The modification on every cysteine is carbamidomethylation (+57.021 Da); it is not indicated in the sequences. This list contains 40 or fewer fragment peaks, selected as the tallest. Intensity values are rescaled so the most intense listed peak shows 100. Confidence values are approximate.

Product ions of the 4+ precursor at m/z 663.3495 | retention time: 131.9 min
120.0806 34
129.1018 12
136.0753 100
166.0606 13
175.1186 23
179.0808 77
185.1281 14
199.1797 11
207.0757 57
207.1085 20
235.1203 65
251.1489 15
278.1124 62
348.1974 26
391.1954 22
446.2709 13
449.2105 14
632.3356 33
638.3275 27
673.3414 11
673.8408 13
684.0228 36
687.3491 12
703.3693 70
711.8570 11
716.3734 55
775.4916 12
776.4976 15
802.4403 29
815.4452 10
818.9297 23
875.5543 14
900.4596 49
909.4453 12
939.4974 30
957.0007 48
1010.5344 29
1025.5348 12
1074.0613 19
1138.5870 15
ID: [+43.0058]-YALLPHLYTLFHQAHVAGETVAR - 99%
Mods: carbamylation on the N-terminus | Error: -4.8 ppm | Bonds covered: 18 of 22 | Protein: Lysosomal alpha-glucosidase (GAA, P10253) | Precursor neutral mass: 2649.369 Da
Assigned peaks:
120.0806 34 immonium F
129.1018 12 ?
136.0753 100 immonium Y
166.0606 13 ?
175.1186 23 y1
179.0808 77 a1
185.1281 14 internal AL
199.1797 11 ?
207.0757 57 b1
207.1085 20 ?
235.1203 65 internal PH
251.1489 15 internal HL
278.1124 62 b2
348.1974 26 ?
391.1954 22 b3
446.2709 13 y4
449.2105 14 ?
632.3356 33 y6
638.3275 27 y12++
673.3414 11 ?
673.8408 13 ?
684.0228 36 y18+++
687.3491 12 ?
703.3693 70 y7
711.8570 11 y13++
716.3734 55 y19+++
775.4916 12 ?
776.4976 15 ?
802.4403 29 y8
815.4452 10 y22+++
818.9297 23 y15++
875.5543 14 ?
900.4596 49 y16++
909.4453 12 ?
939.4974 30 y9
957.0007 48 y17++
1010.5344 29 y10
1025.5348 12 y18++
1074.0613 19 y19++
1138.5870 15 y11

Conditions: organism=Homo sapiens. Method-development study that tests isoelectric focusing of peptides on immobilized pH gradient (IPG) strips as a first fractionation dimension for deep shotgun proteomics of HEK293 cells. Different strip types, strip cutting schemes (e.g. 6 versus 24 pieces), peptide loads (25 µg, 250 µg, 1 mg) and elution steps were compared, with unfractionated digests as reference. Conditions of this sample: run type: fraction series; strain: HEK293; material: cells; dose: 1 mg peptide; fraction: 04. For digestion, trypsin was used. Fragmentation = HCD.